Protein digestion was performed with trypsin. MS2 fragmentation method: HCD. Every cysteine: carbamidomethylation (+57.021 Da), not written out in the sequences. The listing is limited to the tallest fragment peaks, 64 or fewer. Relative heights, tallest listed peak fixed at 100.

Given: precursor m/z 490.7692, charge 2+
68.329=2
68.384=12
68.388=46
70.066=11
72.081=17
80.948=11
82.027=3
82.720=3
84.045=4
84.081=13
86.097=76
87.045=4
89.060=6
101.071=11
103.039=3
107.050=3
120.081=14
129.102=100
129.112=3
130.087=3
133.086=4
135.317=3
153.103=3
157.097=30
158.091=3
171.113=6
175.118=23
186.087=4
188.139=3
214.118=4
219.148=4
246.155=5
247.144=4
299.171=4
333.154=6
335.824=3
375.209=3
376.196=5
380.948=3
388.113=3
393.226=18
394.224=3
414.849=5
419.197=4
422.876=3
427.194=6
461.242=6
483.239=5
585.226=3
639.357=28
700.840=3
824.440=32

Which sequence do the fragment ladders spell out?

The precursor ion at m/z 490.7692 carries charge 2+, so its neutral mass is 979.524 Da.

y ions in order from the C-terminus, measured from water plus a proton (19.018):
y1 175.118: +156.100 = R
y2 246.155: +71.037 = A
y3 393.226: +147.071 = F
y5 639.357: +246.131 = a mass that would fit F + V
y7 824.440: +185.083 = a mass that would fit A + N, or G + Q
Gap between the last y ion and the whole peptide (MH+): 156.09 = a mass that would fit R, or G + V

b series, read from the N-terminus, starting from a proton (1.007):
b? 157.097: +156.090 = a mass that would fit R, or G + V
b? 214.118: +57.021 = G

Across the two ladders, b 214.118 to the complement of y 639.357: 128.06 = Q

Reading, N- to C-terminus: [156.090]GQ[246.131]FAR (unresolved stretches are given as masses).

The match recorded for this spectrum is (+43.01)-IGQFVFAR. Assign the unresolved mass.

(+43.01)-I weighs 156.090, for the gap of 156.090.
FV weighs 246.137, for the gap of 246.131.
Its calculated mass is 979.524 Da, and the precursor gives 979.524.

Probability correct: 0.99
Annotation: [(72.081, "imm V"), (84.045, "imm Q-17"), (86.097, "imm L/I"), (101.071, "imm Q"), (120.081, "imm F"), (129.102, "a1"), (129.112, "imm R"), (157.097, "b1"), (158.091, "y1-17"), (175.118, "y1"), (186.087, "internal GQ"), (214.118, "b2"), (219.148, "internal FV-28"), (246.155, "y2"), (247.144, "internal FV"), (333.154, "internal GQF"), (376.196, "y3-17"), (393.226, "y3"), (639.357, "y5"), (824.440, "y7")]